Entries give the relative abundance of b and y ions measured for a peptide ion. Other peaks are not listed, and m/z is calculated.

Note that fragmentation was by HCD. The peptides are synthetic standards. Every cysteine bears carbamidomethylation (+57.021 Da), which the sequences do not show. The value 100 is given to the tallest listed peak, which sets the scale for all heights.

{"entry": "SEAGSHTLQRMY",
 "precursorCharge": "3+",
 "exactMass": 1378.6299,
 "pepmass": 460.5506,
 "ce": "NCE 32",
 "mz_array": [182.081, 217.082, 469.223, 474.740, 518.256, 546.766, 582.285, 597.281, 646.806, 710.365, 811.413, 948.472, 1092.526],
 "intensity_array": [45, 67, 19, 37, 12, 28, 89, 33, 8, 52, 100, 13, 4],
 "ann": ["y1", "b2", "y3", "y7++", "y8++", "y9++", "y10++", "y4", "y11++", "y5", "y6", "y7", "y9"]}

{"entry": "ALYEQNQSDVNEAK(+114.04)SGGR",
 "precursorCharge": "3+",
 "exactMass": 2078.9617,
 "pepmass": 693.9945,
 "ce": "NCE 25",
 "mz_array": [185.128, 232.140, 289.162, 309.670, 345.188, 348.192, 376.194, 409.709, 466.731, 477.234, 516.265, 573.779, 605.293, 617.295, 618.332, 681.324, 689.369, 738.345, 802.375, 818.411, 866.896, 932.454, 948.428, 1031.523, 1049.453, 1146.550, 1148.522, 1233.582],
 "intensity_array": [35, 4, 12, 5, 5, 23, 42, 6, 14, 12, 14, 7, 7, 23, 31, 12, 35, 46, 42, 25, 64, 40, 100, 13, 13, 10, 5, 19],
 "ann": ["b2", "y2", "y3", "y5++", "y6++", "b3", "y4", "y7++", "y8++", "b4", "y9++", "y10++", "b5", "y11++", "y5", "y12++", "y6", "y13++", "y14++", "y7", "y15++", "y8", "y16++", "y9", "b9", "y10", "b10", "y11"]}

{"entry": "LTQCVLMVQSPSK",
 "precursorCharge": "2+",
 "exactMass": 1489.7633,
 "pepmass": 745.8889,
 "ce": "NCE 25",
 "mz_array": [147.113, 215.139, 234.145, 331.198, 343.198, 418.230, 503.228, 546.288, 574.794, 602.297, 638.823, 645.357, 689.347, 715.381, 776.397, 846.421, 889.481, 945.490, 988.550, 1073.548, 1148.580, 1160.580, 1276.639, 1377.687],
 "intensity_array": [3, 12, 3, 23, 7, 37, 14, 33, 2, 21, 40, 47, 12, 13, 68, 8, 100, 7, 37, 5, 57, 3, 16, 2],
 "ann": ["y1", "b2", "y2", "y3", "b3", "y4", "b4", "y5", "y10++", "b5", "y11++", "y6", "y12++", "b6", "y7", "b7", "y8", "b8", "y9", "b9", "y10", "b10", "y11", "y12"]}

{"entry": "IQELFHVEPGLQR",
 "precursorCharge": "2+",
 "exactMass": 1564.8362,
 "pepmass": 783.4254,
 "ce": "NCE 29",
 "mz_array": [175.119, 242.150, 303.178, 371.193, 468.257, 484.277, 541.791, 570.336, 598.333, 631.345, 662.854, 699.378, 726.883, 768.404, 798.447, 867.472, 935.506, 996.515, 1082.574, 1150.589, 1195.658, 1263.673, 1324.701, 1391.732],
 "intensity_array": [15, 42, 4, 65, 32, 18, 15, 97, 14, 7, 22, 63, 18, 27, 69, 22, 100, 25, 70, 3, 16, 2, 30, 3],
 "ann": ["y1", "b2", "y2", "b3", "y8++", "b4", "y9++", "y5", "y10++", "b5", "y11++", "y6", "y12++", "b6", "y7", "b7", "y8", "b8", "y9", "b10", "y10", "b11", "y11", "b12"]}

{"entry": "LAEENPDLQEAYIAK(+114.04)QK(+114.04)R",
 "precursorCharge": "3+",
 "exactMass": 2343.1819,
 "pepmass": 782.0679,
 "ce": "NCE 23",
 "mz_array": [175.119, 185.128, 314.171, 417.257, 429.749, 443.214, 486.291, 545.315, 557.257, 567.823, 603.341, 654.309, 667.862, 731.892, 787.453, 788.434, 845.947, 858.490, 882.420, 894.474, 951.495, 971.574, 1016.016, 1080.538, 1116.056, 1134.638, 1205.675, 1210.559, 1334.718, 1373.622, 1462.776],
 "intensity_array": [2, 18, 9, 1, 3, 8, 2, 3, 12, 3, 2, 1, 2, 5, 4, 6, 5, 9, 2, 100, 36, 4, 25, 26, 11, 4, 2, 2, 2, 1, 1],
 "ann": ["y1", "b2", "b3", "y2", "y5++", "b4", "y6++", "y3", "b5", "y7++", "y8++", "b6", "y9++", "y10++", "y4", "y11++", "y12++", "y5", "b8", "y13++", "y14++", "y6", "y15++", "y16++", "y17++", "y7", "y8", "b11", "y9", "b12", "y10"]}

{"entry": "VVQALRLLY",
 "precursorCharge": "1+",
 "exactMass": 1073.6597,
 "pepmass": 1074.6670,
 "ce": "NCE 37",
 "mz_array": [199.144, 295.165, 327.203, 398.240, 511.324, 564.350, 667.425, 677.434, 748.472, 780.509, 876.530, 893.593],
 "intensity_array": [24, 5, 100, 83, 19, 13, 70, 6, 8, 13, 8, 17],
 "ann": ["b2", "y2", "b3", "b4", "b5", "y4", "b6", "y5", "y6", "b7", "y7", "b8"]}

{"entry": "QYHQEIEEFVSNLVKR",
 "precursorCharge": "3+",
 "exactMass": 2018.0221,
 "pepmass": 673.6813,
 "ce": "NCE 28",
 "mz_array": [175.119, 303.214, 315.208, 358.724, 402.282, 408.259, 429.188, 464.712, 481.793, 515.366, 529.233, 546.314, 602.767, 610.835, 629.409, 667.377, 686.289, 716.441, 731.899, 795.928, 799.373, 815.510, 864.457, 928.416, 962.578, 1057.458, 1091.621, 1204.527, 1220.663],
 "intensity_array": [13, 7, 3, 17, 13, 17, 7, 3, 13, 10, 20, 10, 10, 7, 20, 7, 7, 100, 10, 23, 7, 37, 40, 7, 17, 20, 10, 10, 7],
 "ann": ["y1", "y2", "y5++", "y6++", "y3", "y7++", "b3", "b7++", "y8++", "y4", "b8++", "y9++", "b9++", "y10++", "y5", "y11++", "b5", "y6", "y12++", "y13++", "b6", "y7", "y14++", "b7", "y8", "b8", "y9", "b9", "y10"]}

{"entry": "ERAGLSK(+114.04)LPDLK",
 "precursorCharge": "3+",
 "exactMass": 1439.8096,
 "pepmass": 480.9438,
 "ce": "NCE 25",
 "mz_array": [147.113, 260.197, 286.151, 375.224, 414.253, 428.735, 457.769, 472.277, 485.277, 527.294, 585.361, 591.317, 614.326, 647.859, 827.499, 856.464, 969.548],
 "intensity_array": [15, 54, 3, 5, 8, 13, 12, 100, 30, 32, 41, 21, 22, 8, 5, 11, 11],
 "ann": ["y1", "y2", "b2", "y3", "y6++", "b7++", "y7++", "y4", "b8++", "b5", "y5", "b10++", "b6", "b11++", "y6", "b7", "b8"]}

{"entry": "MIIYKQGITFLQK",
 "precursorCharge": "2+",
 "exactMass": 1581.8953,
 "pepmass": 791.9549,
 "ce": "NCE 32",
 "mz_array": [147.113, 245.132, 275.171, 358.216, 531.819, 535.324, 613.351, 636.372, 669.893, 806.477, 934.536, 1062.631, 1225.694, 1338.778],
 "intensity_array": [30, 100, 26, 27, 10, 10, 23, 13, 21, 37, 34, 40, 40, 13],
 "ann": ["y1", "b2", "y2", "b3", "y9++", "y4", "y10++", "y5", "y11++", "y7", "y8", "y9", "y10", "y11"]}

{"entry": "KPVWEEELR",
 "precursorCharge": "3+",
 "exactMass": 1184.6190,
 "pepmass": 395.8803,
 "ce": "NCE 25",
 "mz_array": [175.119, 209.126, 226.155, 256.155, 273.648, 288.203, 320.676, 325.223, 417.246, 431.209, 511.303, 546.288, 640.345, 675.331, 769.388, 861.410, 898.430],
 "intensity_array": [38, 8, 30, 8, 1, 64, 2, 49, 79, 2, 46, 100, 38, 23, 9, 2, 2],
 "ann": ["y1", "y3++", "b2", "b4++", "y4++", "y2", "b5++", "b3", "y3", "y6++", "b4", "y4", "b5", "y5", "b6", "y6", "b7"]}

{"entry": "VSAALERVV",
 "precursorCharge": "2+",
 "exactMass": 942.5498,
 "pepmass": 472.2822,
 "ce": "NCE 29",
 "mz_array": [187.108, 258.145, 308.195, 329.182, 343.713, 364.208, 373.256, 379.232, 413.743, 422.748, 442.266, 502.298, 615.382, 686.420, 727.410, 757.457, 826.478, 844.489],
 "intensity_array": [53, 16, 7, 13, 6, 7, 10, 10, 6, 7, 6, 54, 72, 70, 11, 100, 18, 69],
 "ann": ["b2", "b3", "y5++", "b4", "y6++", "b7++", "y3", "y7++", "b8++", "y8++", "b5", "y4", "y5", "y6", "b7", "y7", "b8", "y8"]}

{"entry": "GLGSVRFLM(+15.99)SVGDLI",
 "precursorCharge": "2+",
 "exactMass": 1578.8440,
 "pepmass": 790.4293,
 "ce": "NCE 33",
 "mz_array": [132.102, 171.113, 228.134, 245.186, 315.166, 414.235, 417.234, 489.266, 516.303, 532.781, 570.336, 582.316, 610.826, 668.340, 717.404, 830.488, 977.524, 1064.556, 1163.624, 1220.646, 1335.673, 1448.757],
 "intensity_array": [12, 31, 12, 52, 9, 6, 5, 18, 6, 26, 26, 7, 6, 16, 14, 51, 62, 44, 39, 15, 100, 5],
 "ann": ["y1", "b2", "b3", "y2", "b4", "b5", "y4", "b9++", "y5", "b10++", "b6", "b11++", "b12++", "b13++", "b7", "b8", "b9", "b10", "b11", "b12", "b13", "b14"]}

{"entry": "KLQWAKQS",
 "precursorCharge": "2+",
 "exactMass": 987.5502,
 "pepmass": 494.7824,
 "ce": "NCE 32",
 "mz_array": [106.050, 234.108, 242.186, 362.203, 370.245, 378.232, 442.261, 556.324, 619.320, 627.361, 747.378, 755.456, 860.462],
 "intensity_array": [14, 45, 28, 48, 38, 10, 45, 21, 52, 79, 55, 100, 48],
 "ann": ["y1", "y2", "b2", "y3", "b3", "b6++", "b7++", "b4", "y5", "b5", "y6", "b6", "y7"]}

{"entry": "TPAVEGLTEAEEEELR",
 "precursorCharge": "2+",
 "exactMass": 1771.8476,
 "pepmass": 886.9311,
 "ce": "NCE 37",
 "mz_array": [175.119, 199.108, 270.145, 288.203, 369.213, 417.246, 498.256, 546.288, 555.277, 668.361, 675.331, 804.373, 875.411, 1004.453, 1105.501, 1218.585, 1275.606, 1404.649, 1503.717, 1574.754],
 "intensity_array": [24, 51, 100, 27, 19, 12, 5, 15, 5, 1, 16, 8, 31, 18, 45, 14, 58, 47, 18, 15],
 "ann": ["y1", "b2", "b3", "y2", "b4", "y3", "b5", "y4", "b6", "b7", "y5", "y6", "y7", "y8", "y9", "y10", "y11", "y12", "y13", "y14"]}